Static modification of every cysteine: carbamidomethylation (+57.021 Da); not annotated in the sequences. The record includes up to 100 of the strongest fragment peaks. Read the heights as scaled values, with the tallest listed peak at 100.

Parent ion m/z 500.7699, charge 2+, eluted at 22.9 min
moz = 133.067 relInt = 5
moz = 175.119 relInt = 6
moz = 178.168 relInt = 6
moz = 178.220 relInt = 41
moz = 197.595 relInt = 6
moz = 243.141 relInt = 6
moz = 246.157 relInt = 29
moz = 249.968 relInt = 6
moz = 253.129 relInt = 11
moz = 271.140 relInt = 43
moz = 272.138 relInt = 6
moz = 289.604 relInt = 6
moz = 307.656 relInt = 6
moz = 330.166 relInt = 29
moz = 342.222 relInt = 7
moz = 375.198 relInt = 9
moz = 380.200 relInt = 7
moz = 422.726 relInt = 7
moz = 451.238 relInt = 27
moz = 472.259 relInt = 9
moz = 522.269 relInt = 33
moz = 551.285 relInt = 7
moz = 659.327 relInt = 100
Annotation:
mz,ion
175.12,y1
246.16,y2
375.20,y3
522.27,y4
659.33,y5
330.17,y5 2+
451.24,y6 2+
Interpretation: VK[+114.0429]HFEAR, confident
Elemental formula: C44H69N15O12 | Bond coverage: 6 of 6 | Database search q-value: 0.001 | Species: Homo sapiens | Observed mass: 999.525 Da

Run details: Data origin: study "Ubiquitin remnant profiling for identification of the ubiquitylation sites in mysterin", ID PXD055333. Organism(s): Homo sapiens. Conditions of this sample: strain: HEK293T; material: cells; genotype: mysterin ATPase mutant (K2426A/K2775A) overexpression; extract: K-ε-GG ubiquitin remnant peptide enrichment. The digestion used trypsin. Precursors were fragmented using HCD; instrument: Orbitrap Fusion Lumos.